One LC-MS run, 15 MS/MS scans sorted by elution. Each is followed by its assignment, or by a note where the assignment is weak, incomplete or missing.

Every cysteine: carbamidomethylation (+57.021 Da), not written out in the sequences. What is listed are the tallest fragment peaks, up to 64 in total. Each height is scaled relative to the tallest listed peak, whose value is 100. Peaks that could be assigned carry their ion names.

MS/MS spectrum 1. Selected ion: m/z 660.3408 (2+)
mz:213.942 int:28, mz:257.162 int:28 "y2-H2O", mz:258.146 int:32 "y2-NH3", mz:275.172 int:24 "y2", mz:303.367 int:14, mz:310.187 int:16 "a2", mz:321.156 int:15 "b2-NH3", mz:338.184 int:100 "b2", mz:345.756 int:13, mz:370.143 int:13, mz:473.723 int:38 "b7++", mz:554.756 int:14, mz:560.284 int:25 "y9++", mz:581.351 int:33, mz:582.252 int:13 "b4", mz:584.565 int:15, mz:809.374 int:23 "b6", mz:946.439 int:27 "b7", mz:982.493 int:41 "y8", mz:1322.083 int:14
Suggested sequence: K(lac)HDEINHVQK, probability 90%
Modifications: lactylation on K1
Bond coverage: 6 of 9
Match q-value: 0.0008
Taxon: Homo sapiens

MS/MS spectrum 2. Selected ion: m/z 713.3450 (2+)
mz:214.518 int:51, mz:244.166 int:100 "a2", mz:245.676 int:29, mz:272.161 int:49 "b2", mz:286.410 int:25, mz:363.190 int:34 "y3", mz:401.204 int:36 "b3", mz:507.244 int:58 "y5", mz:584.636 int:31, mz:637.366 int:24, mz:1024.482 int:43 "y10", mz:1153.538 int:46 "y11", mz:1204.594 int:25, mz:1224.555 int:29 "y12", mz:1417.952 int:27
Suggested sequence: K(lac)AESTESIGSSEK selected as M+1, probability 40%

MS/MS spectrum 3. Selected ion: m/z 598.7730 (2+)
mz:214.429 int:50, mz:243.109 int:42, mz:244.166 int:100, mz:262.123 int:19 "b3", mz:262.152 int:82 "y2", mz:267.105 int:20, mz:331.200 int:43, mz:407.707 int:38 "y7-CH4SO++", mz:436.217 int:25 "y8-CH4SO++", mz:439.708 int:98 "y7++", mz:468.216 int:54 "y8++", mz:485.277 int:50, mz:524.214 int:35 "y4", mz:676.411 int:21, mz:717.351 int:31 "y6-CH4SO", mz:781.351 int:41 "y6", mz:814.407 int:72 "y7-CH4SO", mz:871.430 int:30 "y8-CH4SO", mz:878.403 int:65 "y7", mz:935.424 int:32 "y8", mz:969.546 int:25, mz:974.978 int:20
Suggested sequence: GGFGPGK(lac)M(ox)DSR, probability 90%
Modifications: lactylation on K7 and oxidation on M8
Bond coverage: 5 of 10
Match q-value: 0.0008
Taxon: Homo sapiens

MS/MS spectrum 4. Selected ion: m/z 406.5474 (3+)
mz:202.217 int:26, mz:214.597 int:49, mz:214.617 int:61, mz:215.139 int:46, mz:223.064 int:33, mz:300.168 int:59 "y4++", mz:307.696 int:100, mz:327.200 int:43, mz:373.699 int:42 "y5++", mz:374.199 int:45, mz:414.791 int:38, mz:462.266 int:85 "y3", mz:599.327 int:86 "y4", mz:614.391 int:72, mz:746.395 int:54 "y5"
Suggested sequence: TQEIFHSK(lac)R, probability 40%

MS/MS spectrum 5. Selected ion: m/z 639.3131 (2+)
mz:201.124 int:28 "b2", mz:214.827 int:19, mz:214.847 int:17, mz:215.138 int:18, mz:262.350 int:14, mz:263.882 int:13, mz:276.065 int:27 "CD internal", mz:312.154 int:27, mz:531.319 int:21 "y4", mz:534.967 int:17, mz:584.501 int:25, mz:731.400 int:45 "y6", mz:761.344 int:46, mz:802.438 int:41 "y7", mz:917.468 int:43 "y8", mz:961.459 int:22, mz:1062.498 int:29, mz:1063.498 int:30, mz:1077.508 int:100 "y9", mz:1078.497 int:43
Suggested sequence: TVCDAAEK(lac)GVR, probability 70%

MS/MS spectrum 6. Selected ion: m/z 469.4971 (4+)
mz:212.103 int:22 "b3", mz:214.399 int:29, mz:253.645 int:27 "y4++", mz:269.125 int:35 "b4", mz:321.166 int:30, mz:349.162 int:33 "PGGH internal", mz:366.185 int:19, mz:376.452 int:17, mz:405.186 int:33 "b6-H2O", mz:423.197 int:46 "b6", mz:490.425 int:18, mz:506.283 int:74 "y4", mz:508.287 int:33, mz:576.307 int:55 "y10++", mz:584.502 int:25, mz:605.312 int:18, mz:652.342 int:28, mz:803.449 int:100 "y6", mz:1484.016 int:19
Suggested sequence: PGGGPGLSTPGGHPK(lac)PPHR, probability 40%

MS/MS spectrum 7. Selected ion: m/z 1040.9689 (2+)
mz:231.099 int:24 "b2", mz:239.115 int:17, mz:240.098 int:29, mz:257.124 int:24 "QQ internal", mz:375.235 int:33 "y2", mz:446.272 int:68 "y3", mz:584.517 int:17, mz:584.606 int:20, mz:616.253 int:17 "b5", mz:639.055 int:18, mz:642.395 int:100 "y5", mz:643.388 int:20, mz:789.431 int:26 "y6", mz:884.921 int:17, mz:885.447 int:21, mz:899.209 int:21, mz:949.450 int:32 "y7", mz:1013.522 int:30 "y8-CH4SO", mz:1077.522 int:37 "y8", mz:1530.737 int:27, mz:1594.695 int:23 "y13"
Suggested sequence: TEQQESDSVQCM(ox)PVAK(lac)R, probability 90%
Modifications: oxidation on M12 and lactylation on K16
Bond coverage: 9 of 16
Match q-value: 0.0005
Taxon: Homo sapiens

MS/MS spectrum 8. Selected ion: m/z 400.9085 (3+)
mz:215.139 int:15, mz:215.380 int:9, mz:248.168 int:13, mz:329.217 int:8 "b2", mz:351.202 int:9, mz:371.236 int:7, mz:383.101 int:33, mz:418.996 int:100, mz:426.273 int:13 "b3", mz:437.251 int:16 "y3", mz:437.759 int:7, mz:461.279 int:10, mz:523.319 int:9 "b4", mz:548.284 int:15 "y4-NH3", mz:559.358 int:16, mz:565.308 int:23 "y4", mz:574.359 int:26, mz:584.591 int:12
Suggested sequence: K(lac)KPPIQYVR, probability 55%; else KK(lac)PPIQYVR, probability 35%
The doubt is over which residue is modified.
Taxon: Homo sapiens

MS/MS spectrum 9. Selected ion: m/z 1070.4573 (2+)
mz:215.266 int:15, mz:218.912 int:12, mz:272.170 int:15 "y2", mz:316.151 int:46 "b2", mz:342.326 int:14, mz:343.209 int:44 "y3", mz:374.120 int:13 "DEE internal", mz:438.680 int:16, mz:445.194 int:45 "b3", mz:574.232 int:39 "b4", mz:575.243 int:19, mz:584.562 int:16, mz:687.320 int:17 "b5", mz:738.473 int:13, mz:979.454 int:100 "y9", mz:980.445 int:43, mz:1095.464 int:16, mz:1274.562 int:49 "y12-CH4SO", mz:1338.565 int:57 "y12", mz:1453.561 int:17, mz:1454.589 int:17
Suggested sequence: K(lac)DEELDPM(ox)DPSSYSDAPR, probability 40%

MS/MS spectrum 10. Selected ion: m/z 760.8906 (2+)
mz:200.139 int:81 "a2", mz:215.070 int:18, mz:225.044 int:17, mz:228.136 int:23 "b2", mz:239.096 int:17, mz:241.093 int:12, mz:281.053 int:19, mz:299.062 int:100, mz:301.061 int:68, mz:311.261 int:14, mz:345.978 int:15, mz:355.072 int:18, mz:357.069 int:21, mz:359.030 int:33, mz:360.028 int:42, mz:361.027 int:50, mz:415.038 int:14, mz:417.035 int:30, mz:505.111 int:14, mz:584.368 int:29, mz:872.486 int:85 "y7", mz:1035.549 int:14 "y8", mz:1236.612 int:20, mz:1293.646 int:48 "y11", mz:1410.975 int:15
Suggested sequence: NIGSNYPEK(lac)LSAR, probability 35%

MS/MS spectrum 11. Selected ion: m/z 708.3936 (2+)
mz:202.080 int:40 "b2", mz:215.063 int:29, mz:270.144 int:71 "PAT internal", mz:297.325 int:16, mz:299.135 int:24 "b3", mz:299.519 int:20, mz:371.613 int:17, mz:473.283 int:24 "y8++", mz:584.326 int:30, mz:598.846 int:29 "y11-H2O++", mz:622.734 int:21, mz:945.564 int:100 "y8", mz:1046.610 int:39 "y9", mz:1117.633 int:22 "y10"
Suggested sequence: SNPATPTSK(lac)LSLK, probability 35%

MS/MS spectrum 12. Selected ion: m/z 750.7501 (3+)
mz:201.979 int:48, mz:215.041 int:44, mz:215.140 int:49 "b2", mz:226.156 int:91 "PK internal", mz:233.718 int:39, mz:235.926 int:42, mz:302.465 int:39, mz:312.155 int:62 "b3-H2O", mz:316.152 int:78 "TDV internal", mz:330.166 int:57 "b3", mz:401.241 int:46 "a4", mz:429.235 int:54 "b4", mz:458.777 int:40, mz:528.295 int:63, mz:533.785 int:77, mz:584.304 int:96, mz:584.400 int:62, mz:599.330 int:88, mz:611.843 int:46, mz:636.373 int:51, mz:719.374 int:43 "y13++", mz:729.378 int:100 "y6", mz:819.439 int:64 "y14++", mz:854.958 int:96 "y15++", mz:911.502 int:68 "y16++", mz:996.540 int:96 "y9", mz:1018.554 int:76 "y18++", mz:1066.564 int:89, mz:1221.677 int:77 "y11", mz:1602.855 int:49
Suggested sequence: ITDVLAK(lac)SEPKPGLPEDLQK, probability 40%

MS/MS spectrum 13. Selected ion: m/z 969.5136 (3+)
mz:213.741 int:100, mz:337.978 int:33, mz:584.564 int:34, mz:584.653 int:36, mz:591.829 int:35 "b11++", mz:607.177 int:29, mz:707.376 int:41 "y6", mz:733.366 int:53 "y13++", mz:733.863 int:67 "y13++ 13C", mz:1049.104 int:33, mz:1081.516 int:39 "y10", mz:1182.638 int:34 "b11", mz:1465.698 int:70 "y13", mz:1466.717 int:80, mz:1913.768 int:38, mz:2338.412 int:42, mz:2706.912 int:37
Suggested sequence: YPTQSGKPPLLVSAPSK(lac)SESALSCLSK selected as M+2, probability 40%

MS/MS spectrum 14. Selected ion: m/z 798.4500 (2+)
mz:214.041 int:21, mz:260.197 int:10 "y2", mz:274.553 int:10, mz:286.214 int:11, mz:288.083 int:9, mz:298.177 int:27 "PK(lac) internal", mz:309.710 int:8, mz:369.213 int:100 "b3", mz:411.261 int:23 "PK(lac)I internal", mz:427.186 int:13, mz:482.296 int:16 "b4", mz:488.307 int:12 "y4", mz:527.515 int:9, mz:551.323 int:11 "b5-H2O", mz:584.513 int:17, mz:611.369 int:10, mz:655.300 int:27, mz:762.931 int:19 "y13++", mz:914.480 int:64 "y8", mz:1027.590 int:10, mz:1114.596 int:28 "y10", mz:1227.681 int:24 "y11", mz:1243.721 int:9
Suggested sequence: APK(lac)ISIPDVDLDLK, probability 40%

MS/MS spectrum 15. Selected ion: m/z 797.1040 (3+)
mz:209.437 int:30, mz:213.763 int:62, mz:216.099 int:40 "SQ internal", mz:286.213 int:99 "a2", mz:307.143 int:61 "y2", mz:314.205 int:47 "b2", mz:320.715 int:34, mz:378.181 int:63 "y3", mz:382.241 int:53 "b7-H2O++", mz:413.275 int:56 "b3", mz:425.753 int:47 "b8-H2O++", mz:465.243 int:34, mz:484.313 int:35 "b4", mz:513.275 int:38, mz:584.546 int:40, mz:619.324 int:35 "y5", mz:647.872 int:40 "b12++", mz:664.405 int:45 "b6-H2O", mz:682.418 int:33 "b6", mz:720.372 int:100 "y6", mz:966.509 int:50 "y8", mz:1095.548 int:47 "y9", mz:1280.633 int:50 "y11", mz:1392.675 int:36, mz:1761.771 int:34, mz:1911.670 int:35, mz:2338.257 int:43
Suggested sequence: K(lac)IVAPTVSQINAEFVTQLACK, probability 90%
Modifications: lactylation on K1
Bond coverage: 11 of 20
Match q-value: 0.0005
Taxon: Homo sapiens

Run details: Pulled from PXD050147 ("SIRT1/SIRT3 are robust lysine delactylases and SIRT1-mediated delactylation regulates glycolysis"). The sample was prepared from Homo sapiens. Experimental condition: strain: HepG2; material: cells; health: hepatoblastoma; genotype: wild type; extract: lysine lactylation peptide enrichment (pan anti-Kla). Proteins were cut into peptides with trypsin. The instrument in this experiment was Q Exactive HF; ions were fragmented by HCD.